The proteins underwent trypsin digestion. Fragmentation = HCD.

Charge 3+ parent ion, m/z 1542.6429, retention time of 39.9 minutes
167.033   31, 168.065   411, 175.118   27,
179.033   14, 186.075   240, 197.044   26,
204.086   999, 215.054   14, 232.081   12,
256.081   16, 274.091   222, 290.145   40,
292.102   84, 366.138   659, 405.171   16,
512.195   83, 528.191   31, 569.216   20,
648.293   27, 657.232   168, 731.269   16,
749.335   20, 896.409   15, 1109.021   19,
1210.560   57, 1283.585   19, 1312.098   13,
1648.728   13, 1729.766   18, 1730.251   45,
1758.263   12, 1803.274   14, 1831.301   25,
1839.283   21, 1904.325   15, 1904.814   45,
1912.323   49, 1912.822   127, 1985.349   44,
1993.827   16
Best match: SLGSGGSVSQLFSNFTGSVDDR, glycosylated (about 2409 Da of glycan, composition uncertain), very likely, 90%
Observed mass: 4624.907 Da
Fragment ions:
| m/z | ion |
|---|---|
| 175.118 | y1 |
| 290.145 | y2 |
| 405.171 | y3 |
| 648.293 | y6 |
| 749.335 | y7 |
| 896.409 | y8 |
| 168.065 | HexNAc-2H2O |
| 186.075 | HexNAc-H2O |
| 204.086 | HexNAc |
| 274.091 | NeuAc-H2O |
| 292.102 | NeuAc |
| 366.138 | HexHexNAc |
| 512.195 | HexHexNAcFuc |
| 528.191 | Hex2HexNAc |
| 657.232 | HexHexNAcNeuAc |
| 1109.021 | Y0^2 |
| 1210.560 | Y1^2 |
| 1283.585 | Y1+Fuc^2 |
| 1312.098 | Y2^2 |